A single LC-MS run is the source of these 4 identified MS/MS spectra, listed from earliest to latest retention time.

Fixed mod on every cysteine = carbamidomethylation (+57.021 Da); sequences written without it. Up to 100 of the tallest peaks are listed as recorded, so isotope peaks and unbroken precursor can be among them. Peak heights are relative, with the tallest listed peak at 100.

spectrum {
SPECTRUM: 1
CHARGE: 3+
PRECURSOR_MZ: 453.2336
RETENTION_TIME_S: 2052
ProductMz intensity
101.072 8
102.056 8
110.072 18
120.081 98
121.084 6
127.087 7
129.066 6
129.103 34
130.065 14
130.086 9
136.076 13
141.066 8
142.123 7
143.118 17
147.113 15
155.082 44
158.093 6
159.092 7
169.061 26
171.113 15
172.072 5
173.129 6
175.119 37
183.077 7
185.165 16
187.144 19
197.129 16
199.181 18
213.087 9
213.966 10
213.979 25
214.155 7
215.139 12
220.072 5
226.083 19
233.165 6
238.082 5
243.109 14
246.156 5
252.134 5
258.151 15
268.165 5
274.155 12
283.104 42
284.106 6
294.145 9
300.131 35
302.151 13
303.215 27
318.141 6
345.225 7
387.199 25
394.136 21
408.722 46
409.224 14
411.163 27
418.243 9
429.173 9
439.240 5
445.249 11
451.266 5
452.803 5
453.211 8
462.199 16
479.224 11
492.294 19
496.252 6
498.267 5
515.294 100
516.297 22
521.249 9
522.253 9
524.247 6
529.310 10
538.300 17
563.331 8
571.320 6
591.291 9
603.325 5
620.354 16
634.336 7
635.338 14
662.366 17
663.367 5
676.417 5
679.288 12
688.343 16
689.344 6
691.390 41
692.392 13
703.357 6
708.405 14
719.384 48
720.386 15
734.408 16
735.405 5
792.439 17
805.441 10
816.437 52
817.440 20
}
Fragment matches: y1 at 147.113 | y2 at 303.215 | y3 at 418.243 | y4 at 515.294 | y4^2+ at 258.151 | y5 at 662.366 | y6 at 719.384 | y7 at 816.437 | y7^2+ at 408.722 | b4 at 429.173 | y1-H2O at 129.103 | y1-NH3 at 130.086 | y4-NH3 at 498.267 | b2-H2O at 169.061 | b3-H2O at 283.104 | b4-H2O at 411.163 | b5-H2O at 524.247 | a1 at 102.056 | internal IPG at 268.165 | internal GNQ at 300.131 | internal PGF at 302.151 | Q immonium at 101.072 | F immonium at 120.081 | F immonium M+1 at 121.084 | b3-H2O M+1 at 284.106 | y7^2+ M+1 at 409.224 | y4 M+1 at 516.297 | y5 M+1 at 663.367 | y6 M+1 at 720.386 | y7 M+1 at 817.440
Candidate peptides:
1. EGNQIPGFPDRK, 0.99
PTMs: none
Calculated monoisotopic mass: 1356.6786 Da
Error: +0.3 ppm
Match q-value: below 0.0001
Species: Homo sapiens
Neutral mass: 1356.679 Da

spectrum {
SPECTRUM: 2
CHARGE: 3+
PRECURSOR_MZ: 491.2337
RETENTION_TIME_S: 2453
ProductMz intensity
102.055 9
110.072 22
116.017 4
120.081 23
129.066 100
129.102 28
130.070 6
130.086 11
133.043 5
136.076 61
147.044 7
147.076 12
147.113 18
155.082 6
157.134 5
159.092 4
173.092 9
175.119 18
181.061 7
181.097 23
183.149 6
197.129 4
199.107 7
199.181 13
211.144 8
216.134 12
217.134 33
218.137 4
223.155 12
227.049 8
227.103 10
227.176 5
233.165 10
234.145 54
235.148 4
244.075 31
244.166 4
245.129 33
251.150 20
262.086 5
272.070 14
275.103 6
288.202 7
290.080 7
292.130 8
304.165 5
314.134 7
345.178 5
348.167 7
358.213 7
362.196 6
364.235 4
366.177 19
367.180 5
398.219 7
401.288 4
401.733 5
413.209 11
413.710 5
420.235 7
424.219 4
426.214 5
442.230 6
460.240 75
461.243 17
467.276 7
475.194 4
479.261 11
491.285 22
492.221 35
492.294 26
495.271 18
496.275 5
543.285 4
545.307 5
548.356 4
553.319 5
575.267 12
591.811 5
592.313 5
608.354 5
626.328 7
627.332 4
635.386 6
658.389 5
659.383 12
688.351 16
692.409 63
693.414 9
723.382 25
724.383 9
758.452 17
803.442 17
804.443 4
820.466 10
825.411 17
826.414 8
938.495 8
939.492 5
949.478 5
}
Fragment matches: y1 at 147.113 | y2 at 234.145 | y4 at 460.240 | y5 at 575.267 | y6 at 688.351 | y7 at 825.411 | y7^2+ at 413.209 | y8 at 938.495 | y9^2+ at 543.285 | y10^2+ at 591.811 | b2 at 290.080 | y1-H2O at 129.102 | y1-NH3 at 130.086 | y2-H2O at 216.134 | y3-H2O at 345.178 | y3-H2O^2+ at 173.092 | y4-H2O at 442.230 | b2-H2O at 272.070 | a1 at 102.055 | a2 at 262.086 | internal PES at 314.134 | internal PFL at 358.213 | internal LHI at 364.235 | internal HID at 366.177 | internal FLH at 398.219 | internal LHID at 479.261 | internal PFLH at 495.271 | internal PFLHI at 608.354 | internal PFLHID at 723.382 | H immonium at 110.072 | F immonium at 120.081 | C(cam) immonium at 133.043 | y2 M+1 at 235.148 | internal HID M+1 at 367.180 | y7^2+ M+1 at 413.710 | y4 M+1 at 461.243 | internal PFLH M+1 at 496.275 | y10^2+ M+1 at 592.313 | internal PFLHID M+1 at 724.383 | y7 M+1 at 826.414 | y8 M+1 at 939.492
Candidate peptides:
1. ECPFLHIDPESK, 0.99
PTMs: only the fixed ones
Calculated monoisotopic mass: 1470.6813 Da
Error: -1.4 ppm
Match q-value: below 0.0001
Neutral mass: 1470.679 Da

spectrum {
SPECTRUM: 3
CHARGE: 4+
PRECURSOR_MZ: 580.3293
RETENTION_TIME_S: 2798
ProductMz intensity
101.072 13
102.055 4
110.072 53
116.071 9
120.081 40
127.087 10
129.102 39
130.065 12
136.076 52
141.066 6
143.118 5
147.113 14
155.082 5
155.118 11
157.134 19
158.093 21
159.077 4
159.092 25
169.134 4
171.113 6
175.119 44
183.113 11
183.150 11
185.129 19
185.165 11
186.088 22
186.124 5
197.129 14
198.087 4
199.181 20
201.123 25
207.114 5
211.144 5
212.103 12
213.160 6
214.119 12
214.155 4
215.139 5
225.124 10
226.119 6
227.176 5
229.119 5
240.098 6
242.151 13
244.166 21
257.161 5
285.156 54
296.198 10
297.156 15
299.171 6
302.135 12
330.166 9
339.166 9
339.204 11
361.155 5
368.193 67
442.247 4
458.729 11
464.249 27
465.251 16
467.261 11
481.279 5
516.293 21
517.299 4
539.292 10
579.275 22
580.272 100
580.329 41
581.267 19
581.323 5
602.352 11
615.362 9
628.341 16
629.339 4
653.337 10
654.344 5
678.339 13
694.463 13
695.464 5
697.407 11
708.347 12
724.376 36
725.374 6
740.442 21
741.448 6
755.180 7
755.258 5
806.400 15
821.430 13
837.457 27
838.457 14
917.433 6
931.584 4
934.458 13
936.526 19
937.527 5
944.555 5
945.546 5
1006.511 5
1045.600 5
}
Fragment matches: y1 at 147.113 | y2 at 244.166 | y5 at 539.292 | y6 at 653.337 | y7 at 724.376 | y8 at 837.457 | y9 at 936.526 | b7 at 740.442 | y1-H2O at 129.102 | b2-NH3 at 211.144 | p^4+ at 580.329 | Q immonium at 101.072 | H immonium at 110.072 | W immonium at 159.092 | y6 M+1 at 654.344 | y7 M+1 at 725.374 | b7 M+1 at 741.448 | y8 M+1 at 838.457 | y9 M+1 at 937.527
Candidate peptides:
1. VKAALWALQGGTSVVIANGTHPK, 0.90
PTMs: none
Calculated monoisotopic mass: 2317.2906 Da
Error: -1.1 ppm
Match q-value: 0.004
Neutral mass: 2317.288 Da

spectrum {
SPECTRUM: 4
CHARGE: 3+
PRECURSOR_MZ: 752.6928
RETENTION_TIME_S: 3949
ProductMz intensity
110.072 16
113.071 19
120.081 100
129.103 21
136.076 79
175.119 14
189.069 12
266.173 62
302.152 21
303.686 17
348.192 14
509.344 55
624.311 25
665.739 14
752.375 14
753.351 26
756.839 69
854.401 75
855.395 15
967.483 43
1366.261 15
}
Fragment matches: y1 at 175.119 | y5 at 624.311 | y7 at 854.401 | y8 at 967.483 | b2 at 189.069 | b3 at 302.152 | internal LAY at 348.192 | F immonium at 120.081 | Y immonium at 136.076
Candidate peptides:
1. GMLAYLYDSFQLTENSFTR, 0.90
PTMs: none
Calculated monoisotopic mass: 2255.0569 Da
Error: -0.1 ppm
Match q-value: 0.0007
Species: Homo sapiens
Neutral mass: 2255.057 Da

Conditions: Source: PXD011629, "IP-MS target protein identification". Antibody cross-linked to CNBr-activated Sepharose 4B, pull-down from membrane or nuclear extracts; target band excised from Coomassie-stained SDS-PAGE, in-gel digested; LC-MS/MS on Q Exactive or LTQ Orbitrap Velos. Sample conditions: material: SDS-PAGE gel band of immunoprecipitate; treatment: immunoprecipitation with monoclonal antibody; extract: antibody pull-down, in-gel digest. Digestion was done with trypsin. The peptide ions were fragmented by HCD.